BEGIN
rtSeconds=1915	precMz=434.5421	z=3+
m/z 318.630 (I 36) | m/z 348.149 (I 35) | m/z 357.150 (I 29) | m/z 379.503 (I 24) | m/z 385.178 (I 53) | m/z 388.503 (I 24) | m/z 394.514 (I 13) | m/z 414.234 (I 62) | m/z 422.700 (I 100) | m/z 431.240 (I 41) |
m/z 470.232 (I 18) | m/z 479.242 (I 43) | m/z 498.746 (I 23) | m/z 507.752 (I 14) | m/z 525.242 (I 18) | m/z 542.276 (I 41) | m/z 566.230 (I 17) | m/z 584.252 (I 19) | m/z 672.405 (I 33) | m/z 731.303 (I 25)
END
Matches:
1. NETILFEQQR and an aluminium ion in place of three protons (+23.958 Da), position not fixed by the fragments (prob. 0.40)
2. something else (prob. 0.60)
Measured neutral mass: 1300.604 Da
Matched peaks: 431.240: y3+, 731.303: y5+, 422.700: y6++, 479.242: y7++, 566.230: y4-H2O+, 357.150: y5-H2O++, 470.232: y7-H2O++

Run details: The sample is from Arabidopsis thaliana. The study asks how loss of ABC1 atypical kinases changes the protein composition of chloroplast plastoglobules and thylakoids in Arabidopsis. Wild type and null mutants abc1k1, abc1k3 and abc1k6 were grown on soil, and plastoglobule and thylakoid proteins were separated on two gels (biological replicates). Each lane was cut into gel slices and analysed by label-free LC-MS/MS. Experimental condition: strain: Col-0; time: 2.5 weeks growth; medium: soil, 16 hour photoperiod. Protein cleavage by trypsin. Measured on Q Exactive.